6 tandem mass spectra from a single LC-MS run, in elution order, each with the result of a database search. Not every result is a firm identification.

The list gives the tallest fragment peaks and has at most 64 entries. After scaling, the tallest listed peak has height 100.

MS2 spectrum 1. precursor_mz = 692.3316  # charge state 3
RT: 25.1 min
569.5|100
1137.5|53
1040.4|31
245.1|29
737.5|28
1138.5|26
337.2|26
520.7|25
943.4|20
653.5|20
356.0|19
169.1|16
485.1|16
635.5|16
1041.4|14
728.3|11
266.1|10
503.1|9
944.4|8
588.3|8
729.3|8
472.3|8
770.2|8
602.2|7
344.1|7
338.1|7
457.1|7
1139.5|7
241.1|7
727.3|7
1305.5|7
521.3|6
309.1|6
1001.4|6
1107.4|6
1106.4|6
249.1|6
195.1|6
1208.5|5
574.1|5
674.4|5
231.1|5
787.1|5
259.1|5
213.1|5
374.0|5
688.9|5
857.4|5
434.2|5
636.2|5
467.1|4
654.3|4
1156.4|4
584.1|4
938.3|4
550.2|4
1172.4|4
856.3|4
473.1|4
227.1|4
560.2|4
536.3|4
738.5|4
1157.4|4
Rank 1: EEN(deam)EVPAPAPPPEEPSKEK (prob. 99%)
From protein: Myosin-binding protein C, slow-type (MYBPC1, Q00872)
Labelled peaks: 231.1 is a_2 | 356.0 is b_3-H2O | 374.0 is b_3 | 472.3 is y_8++ | 485.1 is b_4-H2O | 503.1 is b_4 | 520.7 is y_9++ | 560.2 is y_10-H2O++ | 569.5 is y_10++ | 574.1 is a_5 | 584.1 is b_5-H2O | 588.3 is y_5 | 602.2 is b_5 | 653.5 is y_12++ | 688.9 is y_13++ | 728.3 is y_14-H2O++ | 737.5 is y_14++ | 770.2 is b_7 | 787.1 is y_15++ | 938.3 is b_9 | 943.4 is y_8 | 944.4 is y_8 13C | 1040.4 is y_9 | 1041.4 is y_9 13C | 1137.5 is y_10 | 1138.5 is y_10 13C | 1208.5 is y_11 | 1305.5 is y_12

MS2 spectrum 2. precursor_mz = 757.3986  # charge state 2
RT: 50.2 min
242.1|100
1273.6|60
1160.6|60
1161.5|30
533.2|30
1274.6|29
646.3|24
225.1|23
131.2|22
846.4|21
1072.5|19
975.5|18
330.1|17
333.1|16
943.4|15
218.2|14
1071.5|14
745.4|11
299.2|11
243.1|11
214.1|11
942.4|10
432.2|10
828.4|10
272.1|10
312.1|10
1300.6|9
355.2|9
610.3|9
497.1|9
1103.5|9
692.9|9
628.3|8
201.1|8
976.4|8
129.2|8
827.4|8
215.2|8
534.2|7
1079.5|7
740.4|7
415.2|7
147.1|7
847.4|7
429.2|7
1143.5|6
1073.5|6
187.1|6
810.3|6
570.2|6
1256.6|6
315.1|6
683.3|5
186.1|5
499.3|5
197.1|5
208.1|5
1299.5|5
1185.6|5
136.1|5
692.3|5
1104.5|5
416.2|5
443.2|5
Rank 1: ITDIEN(deam)GSLANIPR (prob. 80%)
Labelled peaks: 187.1 is a_2 | 197.1 is b_2-H2O | 272.1 is y_2 | 312.1 is b_3-H2O | 330.1 is b_3 | 415.2 is a_4 | 443.2 is b_4 | 499.3 is y_4 | 570.2 is y_5 | 683.3 is y_6 | 810.3 is y_8-NH3 | 827.4 is y_8 | 942.4 is y_9 | 1071.5 is y_10 | 1299.5 is y_12

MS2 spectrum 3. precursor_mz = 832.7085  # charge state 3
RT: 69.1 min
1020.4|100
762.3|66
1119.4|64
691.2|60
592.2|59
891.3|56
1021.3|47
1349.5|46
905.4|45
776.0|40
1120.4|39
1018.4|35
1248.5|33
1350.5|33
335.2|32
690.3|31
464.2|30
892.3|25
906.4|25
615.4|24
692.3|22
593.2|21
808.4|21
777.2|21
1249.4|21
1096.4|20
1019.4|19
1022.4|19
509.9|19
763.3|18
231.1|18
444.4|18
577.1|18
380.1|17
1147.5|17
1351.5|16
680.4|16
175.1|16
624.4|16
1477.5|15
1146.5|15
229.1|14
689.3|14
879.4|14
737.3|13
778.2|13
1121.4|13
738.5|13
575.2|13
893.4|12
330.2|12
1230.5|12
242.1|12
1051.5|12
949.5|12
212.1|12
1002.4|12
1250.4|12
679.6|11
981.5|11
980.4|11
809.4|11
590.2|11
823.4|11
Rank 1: KM(ox)DADLSQLQ(deam)TEVEEAVQEC(cam)R (prob. 30%); or KM(ox)DADLSQ(deam)LQTEVEEAVQEC(cam)R (prob. 30%); or KM(ox)DADLSQLQTEVEEAVQEC(cam)R picked at isotope +1 (prob. 25%)
From protein: Myosin-7 (MYH7, P12883)
Labelled peaks (top candidate): 175.1 is y_1 | 335.2 is y_2 | 464.2 is y_3 | 509.9 is b_9++ | 575.2 is y_4-NH3 | 577.1 is b_5 | 592.2 is y_4 | 593.2 is y_4 13C | 680.4 is b_12-H2O++ | 689.3 is b_12++ | 690.3 is b_6 | 691.2 is y_5 | 692.3 is y_5 13C | 762.3 is y_6 | 763.3 is y_6 13C | 777.2 is b_7 | 778.2 is b_7 13C | 891.3 is y_7 | 892.3 is y_7 13C | 905.4 is b_8 | 906.4 is b_8 13C | 1002.4 is y_8-H2O | 1018.4 is b_9 | 1019.4 is b_9 13C | 1020.4 is y_8 | 1021.3 is y_8 13C | 1119.4 is y_9 | 1120.4 is y_9 13C | 1147.5 is b_10 | 1230.5 is b_11-H2O or y_10-H2O | 1248.5 is y_10 or b_11 | 1349.5 is y_11 | 1350.5 is y_11 13C

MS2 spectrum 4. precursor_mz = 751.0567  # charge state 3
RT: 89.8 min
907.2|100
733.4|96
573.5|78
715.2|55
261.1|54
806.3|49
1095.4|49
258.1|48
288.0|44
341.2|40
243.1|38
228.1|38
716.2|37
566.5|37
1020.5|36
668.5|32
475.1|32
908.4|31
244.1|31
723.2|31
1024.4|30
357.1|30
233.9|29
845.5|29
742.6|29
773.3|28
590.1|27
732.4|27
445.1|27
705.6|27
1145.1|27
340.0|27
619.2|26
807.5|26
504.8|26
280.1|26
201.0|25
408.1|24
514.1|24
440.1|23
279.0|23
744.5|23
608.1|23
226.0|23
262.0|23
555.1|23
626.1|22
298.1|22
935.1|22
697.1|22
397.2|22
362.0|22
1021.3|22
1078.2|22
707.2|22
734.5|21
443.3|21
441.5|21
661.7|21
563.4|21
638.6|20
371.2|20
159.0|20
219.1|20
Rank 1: SGILAAESIFNQLTSEN(deam)LQSK (prob. 90%)
From protein: Electron transfer flavoprotein-ubiquinone oxidoreductase, mitochondrial (ETFDH, Q16134)
Labelled peaks: 233.9 is y_2 | 258.1 is b_3 | 362.0 is y_3 | 371.2 is b_4 | 475.1 is y_4 | 590.1 is y_5 | 705.6 is y_12++ | 723.2 is b_14++ | 806.3 is y_7 | 807.5 is y_7 13C | 907.2 is y_8 | 908.4 is y_8 13C | 1020.5 is y_9 | 1021.3 is y_9 13C

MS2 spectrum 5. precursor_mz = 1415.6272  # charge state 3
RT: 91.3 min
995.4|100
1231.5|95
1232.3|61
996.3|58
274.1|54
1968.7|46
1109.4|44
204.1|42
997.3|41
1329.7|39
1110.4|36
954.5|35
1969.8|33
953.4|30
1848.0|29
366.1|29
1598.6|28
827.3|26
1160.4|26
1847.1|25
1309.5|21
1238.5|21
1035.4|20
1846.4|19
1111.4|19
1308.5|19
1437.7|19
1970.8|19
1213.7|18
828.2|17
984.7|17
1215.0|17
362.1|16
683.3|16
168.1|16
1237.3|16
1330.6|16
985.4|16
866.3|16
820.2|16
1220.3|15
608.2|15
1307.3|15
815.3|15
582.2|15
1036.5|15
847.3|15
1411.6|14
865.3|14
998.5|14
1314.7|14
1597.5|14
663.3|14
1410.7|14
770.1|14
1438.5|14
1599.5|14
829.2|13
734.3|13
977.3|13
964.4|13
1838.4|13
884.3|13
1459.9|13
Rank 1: MTFIDSVAVIQM(ox)NNLSTEDSGDFIC(cam)EAQNPAGSTSC(cam)STK picked at isotope +3 (prob. 40%); or MTFIDSVAVIQM(ox)N(deam)NLSTEDSGDFIC(cam)EAQNPAGSTSC(cam)STK picked at isotope +2 (prob. 20%); or MTFIDSVAVIQM(ox)NN(deam)LSTEDSGDFIC(cam)EAQNPAGSTSC(cam)STK picked at isotope +2 (prob. 10%); or MTFIDSVAVIQM(ox)NNLSTEDSGDFIC(cam)EAQN(deam)PAGSTSC(cam)STK picked at isotope +2 (prob. 10%)
Either deamidation, or the instrument picked a heavier isotope.
Labelled peaks (top candidate): 168.1 is y_3++ | 362.1 is b_3-H2O | 582.2 is y_5 | 608.2 is b_5 | 683.3 is y_6 | 770.1 is y_7 | 827.3 is y_8 | 828.2 is y_8 13C | 847.3 is b_8-H2O or b_15++ | 865.3 is b_8 | 964.4 is b_9 | 977.3 is y_10-H2O | 995.4 is y_10 | 996.3 is y_10 13C | 1109.4 is y_11 | 1110.4 is y_11 13C | 1231.5 is y_23++ | 1237.3 is y_12 | 1308.5 is y_13 | 1437.7 is y_14 | 1597.5 is y_15

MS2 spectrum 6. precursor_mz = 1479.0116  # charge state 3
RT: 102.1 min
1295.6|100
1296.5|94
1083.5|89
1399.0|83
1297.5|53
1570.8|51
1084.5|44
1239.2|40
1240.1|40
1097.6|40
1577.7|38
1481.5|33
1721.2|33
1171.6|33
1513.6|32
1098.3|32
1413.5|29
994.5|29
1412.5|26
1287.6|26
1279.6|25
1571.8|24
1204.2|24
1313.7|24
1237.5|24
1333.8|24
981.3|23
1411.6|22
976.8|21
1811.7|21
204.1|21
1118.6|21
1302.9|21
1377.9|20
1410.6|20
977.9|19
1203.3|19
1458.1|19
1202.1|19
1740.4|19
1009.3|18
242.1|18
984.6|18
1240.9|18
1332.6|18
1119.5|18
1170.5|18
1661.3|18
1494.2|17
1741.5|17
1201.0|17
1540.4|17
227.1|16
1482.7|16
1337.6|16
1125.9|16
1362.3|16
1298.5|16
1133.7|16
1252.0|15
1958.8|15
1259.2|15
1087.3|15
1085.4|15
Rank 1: LKPESM(ox)YETWEDDMDGIHIVAFAEEADPDGFEFLETLK picked at isotope +1 (prob. 75%); or LKP(ox)ESMYETWEDDMDGIHIVAFAEEADPDGFEFLETLK picked at isotope +1 (prob. 15%)
The peaks do not settle the modification site.
From protein: Calsequestrin-1 (CASQ1, P31415)
Labelled peaks (top candidate): 242.1 is b_2 | 994.5 is b_8 | 1083.5 is y_9 | 1084.5 is y_9 13C | 1097.6 is b_18++ | 1203.3 is b_20++ | 1239.2 is b_21++ | 1295.6 is y_11 | 1296.5 is y_11 13C | 1332.6 is y_24++ | 1410.6 is y_12 or b_11 | 1412.5 is b_24++ | 1481.5 is y_13 | 1577.7 is y_28++ | 1661.3 is y_29-H2O++ | 1721.2 is y_30++

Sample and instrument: In terms of species, the sample is from Homo sapiens. Recorded for this sample: material: skeletal muscle biopsy; clinical group: healthy (no neuromuscular disorder); extract: whole tissue protein lysate, tryptic digest. Digestion: trypsin. The fragmentation method was HCD, and the measurements were made on Orbitrap Fusion Lumos. Low-resolution MS/MS; allow 0.5 m/z on fragment masses.